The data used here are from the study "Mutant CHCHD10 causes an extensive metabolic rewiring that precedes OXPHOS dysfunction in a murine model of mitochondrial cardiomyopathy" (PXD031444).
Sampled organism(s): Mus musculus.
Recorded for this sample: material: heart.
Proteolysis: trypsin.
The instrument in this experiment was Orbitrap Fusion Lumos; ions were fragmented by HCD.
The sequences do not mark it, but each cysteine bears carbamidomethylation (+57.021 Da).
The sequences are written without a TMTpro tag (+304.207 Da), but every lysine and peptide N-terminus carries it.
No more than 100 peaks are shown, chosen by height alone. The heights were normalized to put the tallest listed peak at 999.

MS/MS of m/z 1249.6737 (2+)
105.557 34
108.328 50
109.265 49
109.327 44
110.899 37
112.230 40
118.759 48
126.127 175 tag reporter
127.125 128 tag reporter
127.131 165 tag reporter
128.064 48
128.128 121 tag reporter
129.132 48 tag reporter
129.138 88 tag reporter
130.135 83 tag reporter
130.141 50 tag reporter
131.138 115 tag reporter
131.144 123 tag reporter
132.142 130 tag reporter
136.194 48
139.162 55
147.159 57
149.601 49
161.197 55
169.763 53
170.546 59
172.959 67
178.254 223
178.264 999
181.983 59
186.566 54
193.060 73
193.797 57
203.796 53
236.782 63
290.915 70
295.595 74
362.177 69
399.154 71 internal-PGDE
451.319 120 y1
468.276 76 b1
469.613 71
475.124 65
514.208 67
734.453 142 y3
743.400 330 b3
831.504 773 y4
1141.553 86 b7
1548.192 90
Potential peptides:
1. YFQPGDEVWAAVPPWK - highly likely
Elemental formula: C109[13C]14H174N22[15N]4O29 | Intensity explained: 49% | Backbone bonds with an ion: 6 of 15 | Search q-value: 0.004 | Species: Mus musculus | Precursor neutral mass: 2497.333 Da | Stretches of unproven order: F2-Q3, P4-E7, V8-V12, P14-W15